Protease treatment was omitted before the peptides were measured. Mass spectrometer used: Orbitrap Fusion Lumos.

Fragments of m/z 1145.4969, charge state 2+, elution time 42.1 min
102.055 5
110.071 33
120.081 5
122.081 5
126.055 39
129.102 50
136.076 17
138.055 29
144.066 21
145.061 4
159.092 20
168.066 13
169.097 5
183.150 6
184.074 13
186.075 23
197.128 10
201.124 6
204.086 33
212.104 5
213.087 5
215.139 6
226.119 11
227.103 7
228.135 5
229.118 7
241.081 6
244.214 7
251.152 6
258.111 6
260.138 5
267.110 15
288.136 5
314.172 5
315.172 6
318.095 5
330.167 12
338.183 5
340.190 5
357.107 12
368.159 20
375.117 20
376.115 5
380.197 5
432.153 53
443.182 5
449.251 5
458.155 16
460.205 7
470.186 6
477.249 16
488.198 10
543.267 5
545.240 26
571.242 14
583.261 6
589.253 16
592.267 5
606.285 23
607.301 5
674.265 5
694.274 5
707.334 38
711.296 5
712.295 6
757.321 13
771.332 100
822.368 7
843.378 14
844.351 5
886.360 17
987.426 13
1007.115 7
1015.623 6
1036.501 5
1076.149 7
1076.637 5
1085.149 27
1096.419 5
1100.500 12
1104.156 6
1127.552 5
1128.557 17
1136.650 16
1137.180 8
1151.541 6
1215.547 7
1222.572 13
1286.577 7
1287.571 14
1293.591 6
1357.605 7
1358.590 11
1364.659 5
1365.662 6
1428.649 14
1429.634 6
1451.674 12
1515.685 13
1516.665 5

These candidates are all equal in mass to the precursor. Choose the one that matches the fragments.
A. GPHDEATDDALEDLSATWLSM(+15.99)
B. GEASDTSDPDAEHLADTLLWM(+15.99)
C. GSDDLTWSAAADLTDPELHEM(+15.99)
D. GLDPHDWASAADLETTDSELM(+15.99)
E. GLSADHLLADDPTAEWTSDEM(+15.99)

Option C. Per candidate, the matched b and y ions number 0 for A, 1 for B, 14 for C, 1 for D and 0 for E.

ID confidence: 85%
Could also be: GSDDLTWSAAADLTDPELH(+15.99)EM [15%]
Peak identities for the first candidate:
y6 771.332
y3 432.153
Imm-H 110.071
y4 545.240
Imm-W 159.092
b4 375.117
y3-CH4SO 368.159
y7 886.360
internal-PELH 477.249
b6 589.253
y13 1428.649
b6-H2O 571.242
y14 1515.685
y11-CH4SO 1222.572
y8 987.426
b7-H2O 757.321
b4-H2O 357.107
y9 1100.500
internal-DLT 330.167
y14-CH4SO 1451.674
b5 488.198
y11 1286.577
y7-CH4SO 822.368
a5 460.205
y10 1215.547
y12 1357.605
internal-AAD 258.111
b5-H2O 470.186
Imm-E 102.055
internal-PEL 340.190
internal-TDPE 443.182
internal-ELH 380.197
y9-CH4SO 1036.501
b8-H2O 844.351
internal-SDD 318.095
b2 145.061